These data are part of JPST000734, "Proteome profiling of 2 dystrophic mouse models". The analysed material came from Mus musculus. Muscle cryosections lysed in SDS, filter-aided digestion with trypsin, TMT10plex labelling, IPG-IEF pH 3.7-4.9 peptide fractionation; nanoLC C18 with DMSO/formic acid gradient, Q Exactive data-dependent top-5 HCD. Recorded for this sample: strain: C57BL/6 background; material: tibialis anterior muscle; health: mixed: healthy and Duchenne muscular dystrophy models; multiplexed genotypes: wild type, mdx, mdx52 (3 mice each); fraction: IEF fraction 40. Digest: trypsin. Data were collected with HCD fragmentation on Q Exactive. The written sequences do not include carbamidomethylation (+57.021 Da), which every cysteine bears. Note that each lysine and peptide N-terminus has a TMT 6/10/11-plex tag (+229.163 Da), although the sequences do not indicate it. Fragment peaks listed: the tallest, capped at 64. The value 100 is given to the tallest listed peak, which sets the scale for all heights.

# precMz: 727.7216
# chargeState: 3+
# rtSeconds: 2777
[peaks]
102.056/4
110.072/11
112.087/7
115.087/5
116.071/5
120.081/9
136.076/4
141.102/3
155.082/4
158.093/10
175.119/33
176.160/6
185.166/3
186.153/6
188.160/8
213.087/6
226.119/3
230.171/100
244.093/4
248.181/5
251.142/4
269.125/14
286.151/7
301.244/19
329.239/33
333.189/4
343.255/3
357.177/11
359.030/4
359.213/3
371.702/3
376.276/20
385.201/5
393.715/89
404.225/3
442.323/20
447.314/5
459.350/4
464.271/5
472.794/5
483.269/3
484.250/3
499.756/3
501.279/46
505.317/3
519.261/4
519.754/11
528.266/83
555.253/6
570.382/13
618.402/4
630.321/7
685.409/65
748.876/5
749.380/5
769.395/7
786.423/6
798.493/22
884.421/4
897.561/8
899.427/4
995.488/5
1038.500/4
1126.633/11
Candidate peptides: no reliable match